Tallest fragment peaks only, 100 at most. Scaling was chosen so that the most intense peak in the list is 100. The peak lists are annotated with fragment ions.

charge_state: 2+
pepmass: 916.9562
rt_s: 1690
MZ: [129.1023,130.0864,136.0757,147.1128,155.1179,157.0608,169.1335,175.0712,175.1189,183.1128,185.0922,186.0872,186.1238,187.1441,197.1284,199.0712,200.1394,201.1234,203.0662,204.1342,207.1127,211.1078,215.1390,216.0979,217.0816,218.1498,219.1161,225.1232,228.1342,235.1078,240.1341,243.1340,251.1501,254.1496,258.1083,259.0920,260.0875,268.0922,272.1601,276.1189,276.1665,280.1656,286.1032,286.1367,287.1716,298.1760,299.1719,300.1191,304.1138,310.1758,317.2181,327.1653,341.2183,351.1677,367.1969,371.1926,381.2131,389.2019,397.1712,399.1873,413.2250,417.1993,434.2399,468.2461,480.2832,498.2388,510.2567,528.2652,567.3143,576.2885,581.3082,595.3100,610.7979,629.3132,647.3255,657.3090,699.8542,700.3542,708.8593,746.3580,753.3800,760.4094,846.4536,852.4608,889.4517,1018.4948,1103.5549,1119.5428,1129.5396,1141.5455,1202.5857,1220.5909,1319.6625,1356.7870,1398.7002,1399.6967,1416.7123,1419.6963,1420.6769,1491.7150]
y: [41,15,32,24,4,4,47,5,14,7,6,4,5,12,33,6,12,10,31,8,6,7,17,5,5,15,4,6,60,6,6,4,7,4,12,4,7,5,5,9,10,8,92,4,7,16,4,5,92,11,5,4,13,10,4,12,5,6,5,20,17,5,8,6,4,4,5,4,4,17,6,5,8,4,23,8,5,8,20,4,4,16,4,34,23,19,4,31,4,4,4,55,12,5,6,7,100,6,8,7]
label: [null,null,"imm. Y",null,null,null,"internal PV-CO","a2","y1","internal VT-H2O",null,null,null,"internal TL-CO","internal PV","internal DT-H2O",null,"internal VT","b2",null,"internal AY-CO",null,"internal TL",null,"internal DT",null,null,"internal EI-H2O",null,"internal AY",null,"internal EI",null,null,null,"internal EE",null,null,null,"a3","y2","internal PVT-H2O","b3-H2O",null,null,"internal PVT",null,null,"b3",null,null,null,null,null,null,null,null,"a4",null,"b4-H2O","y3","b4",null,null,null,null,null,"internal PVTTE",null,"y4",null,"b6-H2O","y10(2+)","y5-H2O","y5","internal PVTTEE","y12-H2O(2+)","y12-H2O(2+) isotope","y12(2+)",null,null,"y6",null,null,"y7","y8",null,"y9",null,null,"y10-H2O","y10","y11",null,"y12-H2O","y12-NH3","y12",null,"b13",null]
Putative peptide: SDTLPVTTEEIAYHTR
Reliability: 99%
Close rivals: nothing close
PTMs: none | Molecular formula: C79H125N21O29 | Explained intensity: 66% | Backbone bonds with an ion: 14 of 15 | From protein: 3-methyl-2-oxobutanoate hydroxymethyltransferase (panB, B6ELE1) | Position in protein: 55-70 | Protein's organism: Aliivibrio salmonicida | Measured neutral mass: 1831.898 Da | Order not fixed by the main ion series: S1-D2

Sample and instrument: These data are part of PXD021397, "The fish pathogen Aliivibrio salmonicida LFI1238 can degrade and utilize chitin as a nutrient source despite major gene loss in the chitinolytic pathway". Sample source (organism): Aliivibrio salmonicida LFI1238. Sample conditions: strain: LFI1238; medium: minimal medium with 1% beta-chitin as sole carbon source; time: mid-exponential phase. Digest: trypsin. Recorded with HCD fragmentation (instrument: Q Exactive).